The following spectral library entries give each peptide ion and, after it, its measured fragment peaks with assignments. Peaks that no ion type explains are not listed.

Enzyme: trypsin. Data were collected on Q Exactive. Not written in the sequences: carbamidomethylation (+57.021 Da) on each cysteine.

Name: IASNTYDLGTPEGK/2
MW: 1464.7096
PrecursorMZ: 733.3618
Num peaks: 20
129.10 171 y1-H2O+
136.08 243 immonium Y
147.11 61 y1+
157.13 249 a2+
185.13 191 b2+
202.08 78 SN internal
204.13 203 y2+
244.17 59 a3+
315.17 170 y3-H2O+
333.18 52 y3+
412.22 64 y4-H2O+
430.23 999 y4+
531.28 91 y5+
570.29 97 y6-H2O+
588.30 267 y6+
701.38 256 y7+
816.41 381 y8+
979.47 296 y9+
1080.53 121 y10+
1281.60 201 y12+
Probability correct: 0.99